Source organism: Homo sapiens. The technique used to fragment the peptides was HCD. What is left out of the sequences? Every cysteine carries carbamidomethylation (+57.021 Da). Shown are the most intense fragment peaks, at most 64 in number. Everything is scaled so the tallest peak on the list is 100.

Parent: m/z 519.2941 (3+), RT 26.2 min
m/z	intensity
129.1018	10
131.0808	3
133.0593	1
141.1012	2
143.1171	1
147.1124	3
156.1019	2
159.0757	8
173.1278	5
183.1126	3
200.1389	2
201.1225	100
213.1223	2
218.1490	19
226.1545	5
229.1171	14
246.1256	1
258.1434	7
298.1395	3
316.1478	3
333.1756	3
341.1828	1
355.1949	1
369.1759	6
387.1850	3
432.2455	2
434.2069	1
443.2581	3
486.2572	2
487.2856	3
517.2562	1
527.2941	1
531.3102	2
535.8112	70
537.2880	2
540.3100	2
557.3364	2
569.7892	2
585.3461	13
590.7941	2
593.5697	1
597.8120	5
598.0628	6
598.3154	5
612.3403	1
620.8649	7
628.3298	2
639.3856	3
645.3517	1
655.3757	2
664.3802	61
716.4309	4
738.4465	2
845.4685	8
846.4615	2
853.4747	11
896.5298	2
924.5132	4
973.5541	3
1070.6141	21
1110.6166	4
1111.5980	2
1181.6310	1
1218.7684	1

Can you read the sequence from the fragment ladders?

The precursor has m/z 519.2941 and charge 3+, which gives a neutral mass of 1554.860 Da.

y fragments, read from the C-terminus, starting with one water and one proton (19.018):
y1 147.1124: +128.0946 = K
y2 218.1490: +71.0366 = A
y3 333.1756: +115.0266 = D
y4 432.2455: +99.0699 = V
y5 531.3102: +99.0647 = V
y7 716.4309: +185.1207 = a gap that fits G + K (order open)
y8 845.4685: +129.0376 = E
y10 1070.6141: +225.1456 = a gap that fits K + P (order open)
End of the y ladder to MH+: 485.25 = an unassigned stretch

b series, read from the N-terminus, starting from a proton (1.007):
b2 229.1171: +228.1098 = a gap that fits D + L/I, or E + V, or M + P (order open)
b3 316.1478: +87.0307 = S
b4 387.1850: +71.0372 = A
b5 486.2572: +99.0722 = V

Reading, N- to C-terminus: {228.1098}SAV{225.1456}E{185.1207}VVDAK (unresolved stretches are given as masses).

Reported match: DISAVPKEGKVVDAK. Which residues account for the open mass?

228.1098: DI, 228.111 by calculation
225.1456: PK, 225.148 by calculation
185.1207: GK, 185.116 by calculation
The whole peptide comes to 1554.862 Da, against 1554.860 measured.

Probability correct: 0.99
Fragment assignments: 147.1124 y1; 218.1490 y2; 333.1756 y3; 432.2455 y4; 531.3102 y5; 716.4309 y7; 845.4685 y8; 487.2856 y9(2+); 1070.6141 y10; 535.8112 y10(2+); 585.3461 y11(2+); 620.8649 y12(2+); 664.3802 y13(2+); 443.2581 y13(3+); 229.1171 b2; 316.1478 b3; 387.1850 b4; 486.2572 b5; 129.1018 y1-18; 200.1389 y2-18; 527.2941 y10-17(2+); 655.3757 y13-18(2+); 298.1395 b3-18; 369.1759 b4-18; 201.1225 a2; 131.0808 internal SA-28; 159.0757 internal SA; 226.1545 internal PK; 258.1434 internal KE; 355.1949 internal PKE; 540.3100 internal PKEGK